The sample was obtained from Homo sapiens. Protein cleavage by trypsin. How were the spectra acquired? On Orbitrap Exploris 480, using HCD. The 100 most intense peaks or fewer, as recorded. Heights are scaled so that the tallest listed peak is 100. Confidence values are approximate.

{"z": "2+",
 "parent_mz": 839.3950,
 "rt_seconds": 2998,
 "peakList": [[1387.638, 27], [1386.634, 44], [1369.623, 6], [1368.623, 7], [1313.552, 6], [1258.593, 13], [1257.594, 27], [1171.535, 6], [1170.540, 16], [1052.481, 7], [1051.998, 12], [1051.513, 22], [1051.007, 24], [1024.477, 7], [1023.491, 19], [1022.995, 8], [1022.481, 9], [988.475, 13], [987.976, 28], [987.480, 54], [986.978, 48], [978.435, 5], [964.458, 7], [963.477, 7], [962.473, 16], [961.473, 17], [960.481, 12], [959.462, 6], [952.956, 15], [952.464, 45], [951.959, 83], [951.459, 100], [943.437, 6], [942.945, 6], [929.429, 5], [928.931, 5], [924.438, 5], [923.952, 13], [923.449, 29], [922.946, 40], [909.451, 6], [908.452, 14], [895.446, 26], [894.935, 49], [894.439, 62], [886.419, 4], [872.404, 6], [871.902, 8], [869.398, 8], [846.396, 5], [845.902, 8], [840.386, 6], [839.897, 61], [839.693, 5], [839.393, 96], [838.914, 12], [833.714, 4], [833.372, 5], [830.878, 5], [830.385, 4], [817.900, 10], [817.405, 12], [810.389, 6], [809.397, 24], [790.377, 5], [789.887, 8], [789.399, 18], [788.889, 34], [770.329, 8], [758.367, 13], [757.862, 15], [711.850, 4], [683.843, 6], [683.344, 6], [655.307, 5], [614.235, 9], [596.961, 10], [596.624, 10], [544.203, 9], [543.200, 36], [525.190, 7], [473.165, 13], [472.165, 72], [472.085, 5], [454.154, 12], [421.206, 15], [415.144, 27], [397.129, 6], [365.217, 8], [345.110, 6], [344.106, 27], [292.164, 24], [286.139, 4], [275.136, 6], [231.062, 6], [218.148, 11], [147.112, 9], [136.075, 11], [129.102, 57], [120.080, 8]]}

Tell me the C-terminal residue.
Lysine, written K.

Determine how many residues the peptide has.
Peptide length = 14 residues.

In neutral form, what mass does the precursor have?
Subtract 1.00728 from the m/z and multiply the result by 2: 1676.775 Da.

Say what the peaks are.
147.112 y1+, 218.148 y2+, 365.217 y3+, 809.397 y7+, 908.452 y8+, 1023.491 y9+, 1170.540 y10+, 1257.594 y11+, 1386.634 y12+, 757.862 y13++, 292.164 b2+, 421.206 b3+, 655.307 b5+, 770.329 b6+, 869.398 b7+, 1313.552 b11+, 129.102 y1-H2O+, 1368.623 y12-H2O+, 275.136 b2-NH3+, 830.385 p-H2O++, 830.878 p-NH3++, 839.393 p++, 120.080 Imm-F, 136.075 Imm-Y, 758.367 y13++ isotope, 839.897 p++ isotope, 909.451 y8+ isotope, 1171.535 y10+ isotope, 1258.593 y11+ isotope, 1369.623 y12-H2O+ isotope, 1387.638 y12+ isotope

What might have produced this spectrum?
YKESFDVGC[Carbamidomethyl]NLFAK 99%

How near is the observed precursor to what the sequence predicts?
Theoretical m/z = 839.4007, thus error = -6.8 ppm.